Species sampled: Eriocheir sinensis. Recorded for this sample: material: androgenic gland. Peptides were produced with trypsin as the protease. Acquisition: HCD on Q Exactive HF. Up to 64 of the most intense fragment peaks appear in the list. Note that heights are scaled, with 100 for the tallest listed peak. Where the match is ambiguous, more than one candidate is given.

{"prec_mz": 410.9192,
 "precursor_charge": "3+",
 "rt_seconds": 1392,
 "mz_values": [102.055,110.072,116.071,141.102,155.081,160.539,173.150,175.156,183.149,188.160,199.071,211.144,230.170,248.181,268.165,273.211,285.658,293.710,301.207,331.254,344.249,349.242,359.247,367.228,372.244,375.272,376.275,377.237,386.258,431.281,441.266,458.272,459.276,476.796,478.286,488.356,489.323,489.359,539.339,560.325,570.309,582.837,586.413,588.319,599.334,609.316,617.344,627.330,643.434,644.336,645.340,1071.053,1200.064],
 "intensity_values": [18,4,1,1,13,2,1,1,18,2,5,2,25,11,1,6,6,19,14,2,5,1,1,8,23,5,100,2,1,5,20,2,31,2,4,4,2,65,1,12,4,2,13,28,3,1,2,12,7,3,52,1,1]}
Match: (tmt)-AASEGPLK(tmt) (99%)
Modified residues: a TMT 6/10/11-plex tag on the N-terminus and a TMT 6/10/11-plex tag on K8
Chemical formula: C49[13C]8H97N11[15N]2O16
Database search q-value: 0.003
From protein: Glyceraldehyde-3-phosphate dehydrogenase (D7RF64)
Protein positions: 261-268
Order not fixed by the main ion series: none
Ions assigned:
102.06: immonium E
155.08: internal GP
183.15: internal PL-CO
211.14: internal PL
230.17: whole tag
268.17: internal GPL
273.21: a1+
293.71: y3++
301.21: b1+
344.25: a2+
359.25: y1-NH3+
372.24: b2+
376.28: y1+
431.28: a3+
441.27: b3-H2O+
459.28: b3+
489.36: y2+
560.33: a4+
570.31: b4-H2O+
586.41: y3+
588.32: b4+
617.34: a5+
627.33: b5-H2O+
643.43: y4+
645.34: b5+